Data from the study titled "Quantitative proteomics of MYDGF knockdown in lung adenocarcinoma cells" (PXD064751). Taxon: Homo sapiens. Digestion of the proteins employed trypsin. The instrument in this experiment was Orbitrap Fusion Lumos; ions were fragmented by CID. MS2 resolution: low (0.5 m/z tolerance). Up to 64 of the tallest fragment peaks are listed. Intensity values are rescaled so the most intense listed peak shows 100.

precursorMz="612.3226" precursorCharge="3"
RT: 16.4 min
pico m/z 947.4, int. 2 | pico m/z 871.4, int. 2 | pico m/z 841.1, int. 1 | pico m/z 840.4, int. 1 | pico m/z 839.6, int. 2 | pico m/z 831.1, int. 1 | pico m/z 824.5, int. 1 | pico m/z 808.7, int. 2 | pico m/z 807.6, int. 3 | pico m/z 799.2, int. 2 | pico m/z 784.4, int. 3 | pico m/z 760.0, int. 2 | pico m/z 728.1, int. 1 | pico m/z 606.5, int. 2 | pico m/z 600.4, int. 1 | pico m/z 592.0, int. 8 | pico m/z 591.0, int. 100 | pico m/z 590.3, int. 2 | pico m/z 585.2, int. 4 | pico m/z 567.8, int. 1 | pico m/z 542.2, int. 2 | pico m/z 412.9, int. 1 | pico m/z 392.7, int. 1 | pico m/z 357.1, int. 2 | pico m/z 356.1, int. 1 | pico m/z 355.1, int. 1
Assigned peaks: 590.3 y9²⁺; 784.4 b5; 871.4 y7-NH3
Call: [TMT6plex]-SPQNQYPAELM[Oxidation]RR
Estimated probability: 99%
Modifications: a TMT 6/10/11-plex tag on the N-terminus and oxidation on M11
Calculated mass: 1833.9359 Da
Mass error: +5.5 ppm
Backbone bonds with an ion: 2 of 12
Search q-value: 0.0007
Taxon: Homo sapiens